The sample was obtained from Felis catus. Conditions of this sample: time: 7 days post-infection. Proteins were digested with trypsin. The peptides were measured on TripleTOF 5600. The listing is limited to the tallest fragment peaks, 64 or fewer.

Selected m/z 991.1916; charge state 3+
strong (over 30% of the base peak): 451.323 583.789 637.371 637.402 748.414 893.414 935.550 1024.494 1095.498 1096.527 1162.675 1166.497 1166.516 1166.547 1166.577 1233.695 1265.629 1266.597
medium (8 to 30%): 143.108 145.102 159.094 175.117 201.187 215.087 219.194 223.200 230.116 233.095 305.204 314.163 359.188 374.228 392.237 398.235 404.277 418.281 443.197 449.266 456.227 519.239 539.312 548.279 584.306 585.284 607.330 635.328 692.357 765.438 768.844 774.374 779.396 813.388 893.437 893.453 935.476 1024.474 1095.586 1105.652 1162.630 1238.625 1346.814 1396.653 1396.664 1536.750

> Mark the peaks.
451.323,y1
637.371,y3
765.438,y4
935.550,y6
1105.652,y8
1162.675,y9
1233.695,y10
1346.814,y11
449.266,b2
692.357,b4
779.396,b5
893.437,b7
1024.474,b8
1095.498,b9
1166.547,b10
1265.629,b11
1396.664,b12
748.414,y4-NH3
1536.750,b14-H2O
233.095,int. MT
159.094,immonium W

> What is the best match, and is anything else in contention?
[iTRAQ8plex]-SGWGSGGMAAVMTGALAGIGGIQGEK[iTRAQ8plex]
Posterior probability: 0.99
Runners-up: n/a

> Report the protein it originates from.
IF rod domain-containing protein (KRT18, A0ABI8AM73), residues 56 to 81.

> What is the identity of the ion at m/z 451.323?
That peak, m/z 451.323, is y1: the last residue (K), charge 1+.

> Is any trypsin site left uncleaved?
Zero missed sites.